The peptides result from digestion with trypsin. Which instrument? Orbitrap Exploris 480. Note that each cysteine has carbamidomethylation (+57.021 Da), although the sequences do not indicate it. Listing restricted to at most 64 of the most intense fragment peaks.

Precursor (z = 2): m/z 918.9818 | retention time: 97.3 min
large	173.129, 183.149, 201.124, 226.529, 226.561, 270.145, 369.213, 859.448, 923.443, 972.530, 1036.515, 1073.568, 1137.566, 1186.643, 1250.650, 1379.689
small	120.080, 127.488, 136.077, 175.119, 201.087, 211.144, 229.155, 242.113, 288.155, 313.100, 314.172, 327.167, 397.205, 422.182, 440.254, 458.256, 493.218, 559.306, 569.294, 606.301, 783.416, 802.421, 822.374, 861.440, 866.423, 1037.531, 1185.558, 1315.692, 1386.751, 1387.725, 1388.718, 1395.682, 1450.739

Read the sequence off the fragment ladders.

The precursor appears at m/z 918.9818 with charge 2+; its neutral mass is 1835.949 Da.

Beginning at water plus a proton (19.018), read the y ions from the C-terminus:
y1 175.119: +156.101 = R
y3 422.182: +247.063 = maybe C(+57.02) + S; order not shown
y4 493.218: +71.036 = A
y5 606.301: +113.083 = L/I
y7 866.423: +260.122 = maybe L/I + M(+15.99), or P + Y; order not shown
y8 923.443: +57.020 = G
y9 1036.515: +113.072 = L/I
y10 1137.566: +101.051 = T
y11 1250.650: +113.084 = L/I
y12 1379.689: +129.039 = E
y13 1450.739: +71.050 = A
Subtract the last y ion from the whole peptide (MH+): 386.22 = an unassigned stretch

For the b series, read from the N-terminus and start from a proton (1.007):
b2 201.124: +200.117 = maybe L/I + S, or T + V; order not shown
b3 288.155: +87.031 = S
b5 458.256: +170.101 = maybe A + V, or G + L/I; order not shown

Between the cleavages of b 288.155 and y 1450.739, by the precursor mass: 99.07 = V

Together the steps give (200.117 Da)SVAELTLG(260.122 Da)LA(247.063 Da)R, with each open stretch written as its mass. I and L are not distinguished.

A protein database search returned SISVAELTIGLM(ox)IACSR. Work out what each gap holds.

Gap 200.117 -> SI (200.116)
Gap 260.122 -> LM(ox) (260.119)
Gap 247.063 -> C(cam)S (247.063)
The peptide's calculated mass is 1835.949 Da.

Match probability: 99%
Fragment matches: 173.129: a2; 175.119: y1; 201.087: int(AE); 201.124: b2; 270.145: b3-H2O; 288.155: b3; 314.172: int(AEL); 369.213: b4-H2O; 422.182: y3; 440.254: b5-H2O; 458.256: b5; 493.218: y4; 569.294: y10 2+; 606.301: y5; 783.416: b8-H2O; 802.421: y7-CH4SO; 859.448: y8-CH4SO; 866.423: y7; 923.443: y8; 972.530: y9-CH4SO; 1036.515: y9; 1073.568: y10-CH4SO; 1137.566: y10; 1250.650: y11; 1379.689: y12; 1450.739: y13